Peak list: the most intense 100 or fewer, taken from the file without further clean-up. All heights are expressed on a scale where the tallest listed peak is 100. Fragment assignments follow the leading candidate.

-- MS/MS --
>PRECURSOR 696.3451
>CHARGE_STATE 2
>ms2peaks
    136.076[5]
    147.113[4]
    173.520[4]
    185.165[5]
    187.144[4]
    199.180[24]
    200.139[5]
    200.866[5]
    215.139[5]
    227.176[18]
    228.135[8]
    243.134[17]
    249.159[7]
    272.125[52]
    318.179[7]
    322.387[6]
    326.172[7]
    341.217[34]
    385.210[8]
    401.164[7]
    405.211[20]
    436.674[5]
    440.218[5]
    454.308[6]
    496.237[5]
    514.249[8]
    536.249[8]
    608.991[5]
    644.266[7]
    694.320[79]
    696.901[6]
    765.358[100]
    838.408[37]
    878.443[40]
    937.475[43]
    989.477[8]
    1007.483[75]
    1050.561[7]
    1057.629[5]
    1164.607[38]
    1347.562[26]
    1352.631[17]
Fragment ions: y1 147.113, y4 318.179, y5 405.211, y6 536.249, y8 694.320, y9 765.358, y10 878.443, y11 1007.483, b3 272.125, b4 385.210, b5 514.249, y11-H2O 989.477, b5-H2O 496.237, int(IE-CO) 215.139, int(IE) 243.134
Matches:
1) GDVIEIAGTMSGGGK - 99%
Modifications: none
Formula: C57H98N16O22S
Theoretical neutral mass: 1390.6762 Da
From protein: Structural maintenance of chromosomes protein (LOC113499145, A0A7E5W3U5)
Position in protein: 731-745
Order not shown by the fragments: G1-V3, G8-T9

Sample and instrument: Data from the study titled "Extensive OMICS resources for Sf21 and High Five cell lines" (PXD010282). Organisms in this study: Spodoptera frugiperda and Trichoplusia ni. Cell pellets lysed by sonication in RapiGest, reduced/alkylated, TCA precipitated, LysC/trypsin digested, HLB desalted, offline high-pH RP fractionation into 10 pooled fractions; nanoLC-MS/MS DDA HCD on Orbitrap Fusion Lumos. Sample conditions: strain: High Five; material: cells; extract: tryptic peptides, high pH reversed-phase prefractionated; method: MaxQuant Andromeda peak list, HCD FTMS. Protease for the digest: trypsin. Multiply charged fragments may be listed at their singly charged m/z, since the data were charge-deconvoluted.